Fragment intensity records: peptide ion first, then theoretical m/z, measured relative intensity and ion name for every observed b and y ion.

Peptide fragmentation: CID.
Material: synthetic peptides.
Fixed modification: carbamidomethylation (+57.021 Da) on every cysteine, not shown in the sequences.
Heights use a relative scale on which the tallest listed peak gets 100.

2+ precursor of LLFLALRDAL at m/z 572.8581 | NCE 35
203.139	2	y2
227.175	18	b2
318.166	5	y3
329.698	5	y6 2+
374.244	20	b3
414.279	2	b7 2+
459.774	29	y8 2+
471.792	27	b8 2+
474.267	34	y4
487.328	20	b4
507.311	100	b9 2+
516.316	8	y9 2+
558.365	40	b5
587.351	43	y5
658.388	47	y6
671.449	22	b6
771.472	25	y7
827.550	28	b7
918.541	59	y8
942.577	20	b8
1013.614	46	b9
1031.625	3	y9

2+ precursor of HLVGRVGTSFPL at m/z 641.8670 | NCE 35
229.155	23	y2
251.150	33	b2
331.708	17	b6 2+
350.219	6	b3
360.219	3	b7 2+
376.223	5	y3
407.240	2	b4
410.743	2	b8 2+
438.751	2	y8 2+
454.259	9	b9 2+
467.261	7	y9 2+
516.795	2	y10 2+
527.793	57	b10 2+
563.341	9	b5
564.303	4	y5
573.338	6	y11 2+
576.320	23	b11 2+
621.324	9	y6
662.410	5	b6
719.431	4	b7
720.393	3	y7
820.479	5	b8
876.494	3	y8
907.511	8	b9
933.515	36	y9
1032.584	100	y10
1054.579	68	b10
1145.668	13	y11

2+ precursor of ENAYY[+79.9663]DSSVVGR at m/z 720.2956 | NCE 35
232.140	31	y2
244.093	4	b2
315.130	8	b3
331.209	55	y3
430.277	19	y4
478.193	9	b4
517.309	20	y5
563.234	100	y9 2+
598.753	68	y10 2+
604.341	41	y6
655.774	25	y11 2+
836.250	6	b6
923.282	4	b7
962.398	85	y8
1010.314	2	b8
1109.382	6	b9
1125.461	39	y9
1196.498	19	y10
1208.451	15	b10
1265.472	3	b11
1310.541	4	y11